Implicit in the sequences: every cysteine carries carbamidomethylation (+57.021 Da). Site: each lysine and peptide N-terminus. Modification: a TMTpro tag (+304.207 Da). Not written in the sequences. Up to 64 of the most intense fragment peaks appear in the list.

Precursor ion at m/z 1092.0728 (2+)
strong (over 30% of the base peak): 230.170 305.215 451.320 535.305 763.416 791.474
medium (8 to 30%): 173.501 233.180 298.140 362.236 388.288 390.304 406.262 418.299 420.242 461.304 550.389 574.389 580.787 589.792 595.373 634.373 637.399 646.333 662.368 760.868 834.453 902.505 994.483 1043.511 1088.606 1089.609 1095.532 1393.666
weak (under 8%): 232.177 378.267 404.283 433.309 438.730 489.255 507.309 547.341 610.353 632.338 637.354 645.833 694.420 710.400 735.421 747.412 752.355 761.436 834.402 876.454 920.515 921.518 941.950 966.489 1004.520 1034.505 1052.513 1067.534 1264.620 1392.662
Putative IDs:
* TEVEACTPAEPGWK: 0.99
Elemental formula: C84[13C]14H153N19[15N]4O30S; Precursor neutral mass: 2182.131 Da
Marked peaks: 298.140 [int. PAE], 305.215 [tag ion], 378.267 [a1], 406.262 [b1], 433.309 [y1-H2O], 451.320 [y1], 507.309 [a2], 535.305 [b2], 634.373 [b3], 637.399 [y2], 694.420 [y3], 735.421 [a4], 763.416 [b4], 791.474 [y4], 834.453 [b5], 902.505 [y5-H2O], 920.515 [y5], 921.518 [y5 isotope], 966.489 [a6], 994.483 [b6], 1067.534 [a7], 1088.606 [y7], 1089.609 [y7 isotope], 1095.532 [b7], 1392.662 [b10]

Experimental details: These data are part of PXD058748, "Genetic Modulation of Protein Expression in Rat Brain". Species: Rattus norvegicus. Sample conditions: material: whole brain. The enzyme used for digestion was trypsin. Acquisition: HCD on Orbitrap Fusion.